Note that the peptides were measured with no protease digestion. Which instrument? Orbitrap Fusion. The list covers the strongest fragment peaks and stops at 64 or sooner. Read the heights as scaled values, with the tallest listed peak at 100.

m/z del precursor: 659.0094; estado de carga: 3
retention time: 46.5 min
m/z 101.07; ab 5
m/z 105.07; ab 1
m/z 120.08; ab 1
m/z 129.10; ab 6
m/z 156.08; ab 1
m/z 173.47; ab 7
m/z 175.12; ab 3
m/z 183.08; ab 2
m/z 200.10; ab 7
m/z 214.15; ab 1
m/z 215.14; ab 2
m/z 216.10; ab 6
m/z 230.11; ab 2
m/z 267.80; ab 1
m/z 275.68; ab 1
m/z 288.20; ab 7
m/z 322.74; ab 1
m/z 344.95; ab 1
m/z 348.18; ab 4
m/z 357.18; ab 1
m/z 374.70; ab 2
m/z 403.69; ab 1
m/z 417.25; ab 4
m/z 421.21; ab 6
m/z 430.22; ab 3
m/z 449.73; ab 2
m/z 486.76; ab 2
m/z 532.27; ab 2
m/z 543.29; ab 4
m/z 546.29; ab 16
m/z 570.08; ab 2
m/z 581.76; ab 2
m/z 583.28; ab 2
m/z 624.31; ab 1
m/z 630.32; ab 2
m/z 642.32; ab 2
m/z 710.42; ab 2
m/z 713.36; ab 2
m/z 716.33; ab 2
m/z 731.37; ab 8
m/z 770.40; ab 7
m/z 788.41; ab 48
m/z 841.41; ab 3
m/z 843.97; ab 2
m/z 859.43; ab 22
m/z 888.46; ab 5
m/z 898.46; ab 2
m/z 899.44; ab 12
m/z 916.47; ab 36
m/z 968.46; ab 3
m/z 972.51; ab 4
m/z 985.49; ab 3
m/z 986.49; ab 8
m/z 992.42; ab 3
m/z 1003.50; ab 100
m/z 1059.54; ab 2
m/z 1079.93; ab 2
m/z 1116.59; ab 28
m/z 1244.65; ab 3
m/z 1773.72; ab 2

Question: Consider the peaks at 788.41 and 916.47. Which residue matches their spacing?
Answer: The spacing comes out at 128.06. That corresponds to glutamine (Q), residue mass 128.06.

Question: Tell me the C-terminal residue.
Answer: Residue: arginine (R).

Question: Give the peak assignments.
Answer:
175.12 → y1
288.20 → y2
417.25 → y3
546.29 → y4
788.41 → y6
916.47 → y7
1003.50 → y8
1116.59 → y9
1244.65 → y10
888.46 → y15^2
200.10 → b2
543.29 → b5
630.32 → b6
731.37 → b7
859.43 → b8
430.22 → b8^2
972.51 → b9
486.76 → b9^2
1059.54 → b10
770.40 → y6-H2O
898.46 → y7-H2O
899.44 → y7-NH3
449.73 → y7-H2O^2
985.49 → y8-H2O
986.49 → y8-NH3
183.08 → b2-NH3
713.36 → b7-H2O
357.18 → b7-H2O^2
841.41 → b8-H2O
421.21 → b8-H2O^2
216.10 → int. SQ
230.11 → int. TQ
101.07 → Imm-Q

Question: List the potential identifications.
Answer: AQKSQSTQISQELEELR
Assignment confidence: 99%

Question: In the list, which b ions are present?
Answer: b2, b5, b6, b7, b8, b9 and b10.